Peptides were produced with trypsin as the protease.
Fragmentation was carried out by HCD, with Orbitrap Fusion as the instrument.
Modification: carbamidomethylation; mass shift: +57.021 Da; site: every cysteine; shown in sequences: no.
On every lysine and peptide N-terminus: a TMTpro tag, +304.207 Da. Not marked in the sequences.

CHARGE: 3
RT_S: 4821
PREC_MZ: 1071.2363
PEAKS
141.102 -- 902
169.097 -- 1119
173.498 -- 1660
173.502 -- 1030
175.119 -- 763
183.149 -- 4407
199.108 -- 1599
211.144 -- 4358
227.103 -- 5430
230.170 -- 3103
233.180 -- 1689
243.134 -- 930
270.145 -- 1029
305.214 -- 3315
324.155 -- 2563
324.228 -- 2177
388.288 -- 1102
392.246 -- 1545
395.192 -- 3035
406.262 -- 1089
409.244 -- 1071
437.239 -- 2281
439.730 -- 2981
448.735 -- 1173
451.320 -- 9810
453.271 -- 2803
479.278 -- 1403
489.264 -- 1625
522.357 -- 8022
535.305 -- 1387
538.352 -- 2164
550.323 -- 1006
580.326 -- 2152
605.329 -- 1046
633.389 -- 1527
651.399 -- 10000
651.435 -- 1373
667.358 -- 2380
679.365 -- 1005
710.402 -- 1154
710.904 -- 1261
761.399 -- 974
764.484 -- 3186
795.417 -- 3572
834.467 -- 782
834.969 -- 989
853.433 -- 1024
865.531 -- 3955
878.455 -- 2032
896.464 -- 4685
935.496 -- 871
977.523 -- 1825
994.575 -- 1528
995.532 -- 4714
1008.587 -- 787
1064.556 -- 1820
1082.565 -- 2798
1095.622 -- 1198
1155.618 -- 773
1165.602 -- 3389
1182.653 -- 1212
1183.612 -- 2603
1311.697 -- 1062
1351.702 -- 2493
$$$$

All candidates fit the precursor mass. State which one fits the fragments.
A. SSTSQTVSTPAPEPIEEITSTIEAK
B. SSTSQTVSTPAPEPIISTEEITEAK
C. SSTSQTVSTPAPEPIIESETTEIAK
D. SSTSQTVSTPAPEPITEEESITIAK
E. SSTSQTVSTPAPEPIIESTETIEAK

E, namely SSTSQTVSTPAPEPIIESTETIEAK. Count of matched b and y ions: 15 for A, 16 for B, 17 for C, 12 for D and 19 for E.

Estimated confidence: secure, 99%
Assigned peaks: y1 (451.320), y2 (522.357), y3 (651.399), y4 (764.484), y5 (865.531), y6 (994.575), y7 (1095.622), y8 (1182.653), y9 (1311.697), b1 (392.246), b2 (479.278), b3 (580.326), b4 (667.358), b5 (795.417), b6 (896.464), b7 (995.532), b8 (1082.565), b9 (1183.612), b11 (1351.702), y3-18 (633.389), b6-18 (878.455), b7-18 (977.523), b8-18 (1064.556), b9-18 (1165.602), a9 (1155.618), int. PA-28 (141.102), int. PA (169.097), int. PI-28 (183.149), int. TP (199.108), int. PI (211.144), int. PE (227.103), int. IE (243.134), int. TPA (270.145), int. PEP (324.155), int. PII (324.228), int. PAPE (395.192), int. PEPI (437.239), int. EPII (453.271), int. PEPII (550.323), int. PAPEPI (605.329), int. PEPIIE (679.365), tag ion (305.214)